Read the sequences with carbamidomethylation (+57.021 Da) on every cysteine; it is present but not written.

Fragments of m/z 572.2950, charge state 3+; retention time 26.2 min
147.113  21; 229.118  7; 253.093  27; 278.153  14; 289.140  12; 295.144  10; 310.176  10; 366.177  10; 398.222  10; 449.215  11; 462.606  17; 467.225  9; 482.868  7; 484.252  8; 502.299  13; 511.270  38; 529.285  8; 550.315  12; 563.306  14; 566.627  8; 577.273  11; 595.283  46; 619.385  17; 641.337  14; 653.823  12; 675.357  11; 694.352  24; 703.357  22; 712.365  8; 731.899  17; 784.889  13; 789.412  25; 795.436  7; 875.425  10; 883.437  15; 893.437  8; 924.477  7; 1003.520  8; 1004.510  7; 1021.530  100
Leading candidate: HDITQVPETREVYK (very high, 99%)
Precursor error: -3.2 ppm
Matched intensity: 75%
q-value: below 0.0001
Protein: Zinc finger protein 655 (ZNF655, Q8N720)
Species: Homo sapiens
Observed mass: 1713.863 Da
Order not fixed by the main ion series: T9-E11
Interpreted peaks: 1021.530 (y8); 595.283 (b5); 511.270 (y8^2+); 253.093 (b2); 789.412 (y13^2+); 694.352 (b6); 703.357 (b12^2+); 147.113 (y1); 731.899 (y12^2+); 784.889 (b13^2+); 289.140 (b5-H2O^2+); 653.823 (b11^2+); 577.273 (b5-H2O); 449.215 (b4-H2O); 675.357 (y11^2+); 398.222 (y6^2+); 310.176 (y2); 366.177 (b3); 467.225 (b4); 712.365 (PETREV internal); 484.252 (PETR internal); 566.627 (parent-NH3^3+); 1003.520 (y8-H2O); 229.118 (DI internal); 1004.510 (y8-NH3); 924.477 (y7); 795.436 (y6)

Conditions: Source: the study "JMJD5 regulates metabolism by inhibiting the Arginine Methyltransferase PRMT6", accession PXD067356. Organisms in this study: Homo sapiens and Mus musculus. The digesting enzyme was trypsin. The peptide ions were fragmented by HCD; the mass spectrometer was Orbitrap Fusion Lumos.